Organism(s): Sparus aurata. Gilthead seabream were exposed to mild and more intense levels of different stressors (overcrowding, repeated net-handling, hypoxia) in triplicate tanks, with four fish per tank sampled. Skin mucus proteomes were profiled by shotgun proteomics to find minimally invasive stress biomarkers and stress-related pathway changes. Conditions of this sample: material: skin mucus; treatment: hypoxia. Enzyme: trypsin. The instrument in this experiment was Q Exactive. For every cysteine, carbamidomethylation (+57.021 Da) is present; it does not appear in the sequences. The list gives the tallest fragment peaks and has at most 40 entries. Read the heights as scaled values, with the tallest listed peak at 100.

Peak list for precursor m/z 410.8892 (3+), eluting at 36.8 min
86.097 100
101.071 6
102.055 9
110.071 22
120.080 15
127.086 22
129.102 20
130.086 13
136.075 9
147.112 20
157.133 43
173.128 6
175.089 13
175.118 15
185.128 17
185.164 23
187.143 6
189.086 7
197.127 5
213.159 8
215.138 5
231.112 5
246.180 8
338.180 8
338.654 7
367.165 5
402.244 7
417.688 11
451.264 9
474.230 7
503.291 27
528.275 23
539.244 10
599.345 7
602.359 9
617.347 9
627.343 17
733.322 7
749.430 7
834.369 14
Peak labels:
m/z 147.112: y(1)
m/z 539.244: y(5)
m/z 338.654: y(6)++
m/z 733.322: y(7)
m/z 367.165: y(7)++
m/z 834.369: y(8)
m/z 417.688: y(8)++
m/z 474.230: y(9)++
m/z 185.128: b(2)
m/z 749.430: b(8)
m/z 129.102: y(1)-H2O
m/z 130.086: y(1)-NH3
m/z 157.133: a(2)
m/z 185.164: internal LV-CO
m/z 187.143: internal LT-CO
m/z 197.127: internal LT-H2O
m/z 213.159: internal LV
m/z 215.138: internal LT
m/z 86.097: imm(L/I)
m/z 110.071: imm(H)
m/z 136.075: imm(Y)
Best match: ALVLTGHGGYDK
Posterior probability: 99%
Formula: C55H87N15O17
Calculated mass: 1229.6404 Da
Explained intensity: 62%
Bonds covered: 8 of 11
From protein: Vesicle amine transport 1 (VAT1, A0A671XSC5)
Position in protein: 65-76
Taxon: Sparus aurata
Neutral mass: 1229.646 Da
Order taken from the database: A1-L2, G9-D11
Likely co-fragmented peptide: LREEVVTNIR [z=3] - y(1) 175.118, y(3) 402.244, y(4) 503.291, b(4) 528.275, y(5) 602.359, b(5) 627.343